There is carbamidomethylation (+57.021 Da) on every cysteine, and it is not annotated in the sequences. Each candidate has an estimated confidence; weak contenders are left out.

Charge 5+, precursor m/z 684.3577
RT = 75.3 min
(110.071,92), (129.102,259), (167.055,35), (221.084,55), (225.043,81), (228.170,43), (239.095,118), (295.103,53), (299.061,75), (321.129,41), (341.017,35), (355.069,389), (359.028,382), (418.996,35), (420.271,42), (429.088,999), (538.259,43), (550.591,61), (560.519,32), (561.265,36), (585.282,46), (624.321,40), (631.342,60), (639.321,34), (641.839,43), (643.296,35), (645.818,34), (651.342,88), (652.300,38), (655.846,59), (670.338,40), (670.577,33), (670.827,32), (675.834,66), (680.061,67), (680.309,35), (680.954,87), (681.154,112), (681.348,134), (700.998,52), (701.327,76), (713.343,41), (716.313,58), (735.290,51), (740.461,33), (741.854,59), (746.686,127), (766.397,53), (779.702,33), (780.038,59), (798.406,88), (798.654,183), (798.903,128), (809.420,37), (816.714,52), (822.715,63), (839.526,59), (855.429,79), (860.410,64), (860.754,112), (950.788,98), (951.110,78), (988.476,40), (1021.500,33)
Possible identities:
1) KVKVLGDVIEVHGKHEERQDEHGFISREF: 99%
Modified residues: none
Elemental formula: C151H237N45O46
Calculated mass: 3416.7589 Da
Precursor mass error: -2.0 ppm
Bond coverage: 17 of 28
Organism: Homo sapiens
Neutral mass: 3416.752 Da
Residues the ladder does not order: K1-V2, G6-D7, G13-E16, E17-D20, S26-F29
Explained peaks: 110.071 is immonium H | 228.170 is b2 | 420.271 is b8²⁺ | 538.259 is y4 | 550.591 is y13³⁺ | 561.265 is y9²⁺ | 651.342 is y5 | 680.954 is parent-NH3⁵⁺ | 681.154 is parent-NH3⁵⁺ 13C | 681.348 is parent-NH3⁵⁺ 13C2 | 700.998 is y17³⁺ | 701.327 is y17³⁺ 13C | 740.461 is b7 | 746.686 is y18³⁺ | 766.397 is b20³⁺ | 779.702 is y19³⁺ | 780.038 is y19³⁺ 13C | 798.406 is y6 | 809.420 is b21³⁺ | 822.715 is y20³⁺ | 839.526 is b8 | 855.429 is y7 | 860.410 is y21³⁺ | 950.788 is y24³⁺ | 988.476 is y25³⁺ | 1021.500 is y26³⁺

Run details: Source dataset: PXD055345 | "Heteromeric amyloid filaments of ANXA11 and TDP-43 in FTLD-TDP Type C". Taxon: Homo sapiens. Conditions of this sample: material: prefrontal cortex, sarkosyl-insoluble filament extract; clinical group: FTLD-TDP type C; extract: sarkosyl-insoluble, chymotrypsin digest; fraction: 5. enzyme=chymotrypsin. Run on Q Exactive Plus, fragmented with HCD.